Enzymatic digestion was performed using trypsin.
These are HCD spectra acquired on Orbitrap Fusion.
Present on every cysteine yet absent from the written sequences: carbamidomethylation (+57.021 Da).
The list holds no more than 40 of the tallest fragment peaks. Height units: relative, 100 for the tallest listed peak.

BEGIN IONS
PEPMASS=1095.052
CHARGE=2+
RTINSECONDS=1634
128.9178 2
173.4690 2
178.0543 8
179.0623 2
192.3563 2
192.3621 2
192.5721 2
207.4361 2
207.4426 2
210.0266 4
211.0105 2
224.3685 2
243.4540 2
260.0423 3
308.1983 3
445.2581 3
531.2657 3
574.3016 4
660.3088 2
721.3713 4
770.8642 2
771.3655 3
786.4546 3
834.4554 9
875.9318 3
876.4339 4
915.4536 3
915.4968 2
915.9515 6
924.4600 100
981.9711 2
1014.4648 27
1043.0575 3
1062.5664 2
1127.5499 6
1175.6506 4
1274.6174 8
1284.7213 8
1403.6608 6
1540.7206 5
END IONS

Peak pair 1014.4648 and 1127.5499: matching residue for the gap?
The interval measures 113.0851 and matches leucine or isoleucine (L/I), residue mass 113.0841.

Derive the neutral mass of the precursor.
2188.089 Da, the result of (m/z minus 1.00728) times 2.

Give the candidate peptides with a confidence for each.
LLDPPLHEFLPQEENNQR
How sure: secure

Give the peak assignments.
- PPL internal, 308.1983
- PPLH internal, 445.2581
- y4, 531.2657
- PPLHE internal, 574.3016
- y5, 660.3088
- PPLHEF internal, 721.3713
- y12^2, 770.8642
- y12^2 isotope, 771.3655
- b7, 786.4546
- y14^2, 875.9318
- y14^2 isotope, 876.4339
- y15-H2O^2, 915.4536
- b8, 915.4968
- y15-NH3^2, 915.9515
- y15^2, 924.4600
- y16^2, 981.9711
- y8, 1014.4648
- b9, 1062.5664
- y9, 1127.5499
- b10, 1175.6506
- y10, 1274.6174
- y11, 1403.6608
- y12, 1540.7206